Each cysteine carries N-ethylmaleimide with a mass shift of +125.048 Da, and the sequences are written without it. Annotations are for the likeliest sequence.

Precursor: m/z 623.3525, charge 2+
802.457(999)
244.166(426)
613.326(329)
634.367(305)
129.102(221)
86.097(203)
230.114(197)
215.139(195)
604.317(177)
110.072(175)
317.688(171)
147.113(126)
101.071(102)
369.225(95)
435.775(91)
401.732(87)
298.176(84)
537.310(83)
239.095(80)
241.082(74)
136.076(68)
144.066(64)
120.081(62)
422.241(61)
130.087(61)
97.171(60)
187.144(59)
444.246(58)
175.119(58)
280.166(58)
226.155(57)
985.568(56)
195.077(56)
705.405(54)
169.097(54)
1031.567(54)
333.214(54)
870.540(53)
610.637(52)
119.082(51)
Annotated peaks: 175.119 -> y_1 +R; 369.225 -> y_3 +PP; 537.310 -> y_5 +PA; 634.367 -> y_6 +P; 317.688 -> y_6++; 705.405 -> y_7 +A; 802.457 -> y_8 +P; 401.732 -> y_8++; 1031.567 -> y_10 +TQ; 215.139 -> b_2 +LT; 444.246 -> b_4 +TQ; 298.176 -> b_3-H2O; 187.144 -> a_2; 169.097 -> int(PA); 230.114 -> int(TQ); 86.097 -> immonium L/I; 101.071 -> immonium Q
Peptide matches:
1. LTTQPAPPAPPR (99%)
PTMs: none; Formula: C56H92N16O16; Precursor mass error: +2.2 ppm; Matched intensity: 53%; Backbone bonds with an ion: 7 of 11; Residues whose order the peaks leave open: L1-T2, T3-Q4, P8-A9

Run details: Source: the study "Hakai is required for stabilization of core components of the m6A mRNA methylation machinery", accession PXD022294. The sample was obtained from Drosophila melanogaster. The sample: strain: S2R+; material: cells; genotype: control knockdown (lacZ dsRNA). Digest: trypsin. Instrument = Q Exactive Plus; fragmentation = HCD.